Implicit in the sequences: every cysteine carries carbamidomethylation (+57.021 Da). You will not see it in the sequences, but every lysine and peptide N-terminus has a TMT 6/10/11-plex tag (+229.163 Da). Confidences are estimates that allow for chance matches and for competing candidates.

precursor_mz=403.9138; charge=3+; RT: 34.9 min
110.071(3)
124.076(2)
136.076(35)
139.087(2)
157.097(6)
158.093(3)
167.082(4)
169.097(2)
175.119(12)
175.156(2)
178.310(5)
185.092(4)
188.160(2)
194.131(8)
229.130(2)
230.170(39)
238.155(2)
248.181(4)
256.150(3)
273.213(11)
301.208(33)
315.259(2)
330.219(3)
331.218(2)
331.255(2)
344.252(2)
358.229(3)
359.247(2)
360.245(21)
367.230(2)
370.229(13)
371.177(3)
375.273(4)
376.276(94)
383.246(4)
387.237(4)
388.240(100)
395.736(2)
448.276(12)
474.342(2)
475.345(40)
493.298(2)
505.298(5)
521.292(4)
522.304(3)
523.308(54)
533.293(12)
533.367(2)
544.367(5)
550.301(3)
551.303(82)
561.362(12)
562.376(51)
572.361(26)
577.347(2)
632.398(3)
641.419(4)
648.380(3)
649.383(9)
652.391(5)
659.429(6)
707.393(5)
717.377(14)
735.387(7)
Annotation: y1 +K at 376.276 | y2 +V at 475.345 | y3 +S at 562.376 | y4 +P at 659.429 | y4²⁺ at 330.219 | b1 +A at 301.208 | b2 +S at 388.240 | b3 +Y at 551.303 | b5 +PS at 735.387 | y1-NH3 at 359.247 | y3-H2O at 544.367 | y4-H2O at 641.419 | b2-H2O at 370.229 | b3-H2O at 533.293 | b5-H2O at 717.377 | a1 at 273.213 | a2 at 360.245 | a3 at 523.308 | a5 at 707.393 | internal-PS-CO at 157.097 | internal-PS-H2O at 167.082 | internal-PS at 185.092 | imm(Y) at 136.076 | intact tag at 230.170
Top hit: ASYPSVK (98%)
Elemental formula: C50[13C]8H94N10[15N]2O15; Precursor mass error: +2.1 ppm; Explained intensity: 79%; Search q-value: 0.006; Order taken from the database: none

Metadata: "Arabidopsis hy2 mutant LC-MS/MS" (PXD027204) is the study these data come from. Species: Arabidopsis thaliana. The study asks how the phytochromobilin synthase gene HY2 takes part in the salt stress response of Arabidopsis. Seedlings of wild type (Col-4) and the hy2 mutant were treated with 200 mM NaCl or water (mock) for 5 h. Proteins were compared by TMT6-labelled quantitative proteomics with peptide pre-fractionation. Experimental condition: strain: Col-4; material: seedlings; genotype: wild type; medium: half-strength Murashige and Skoog, 1% sucrose, agar; fraction: 5. The peptides come from proteins digested with trypsin. Mass spectrometer: Orbitrap Fusion Lumos. Fragmentation method: HCD.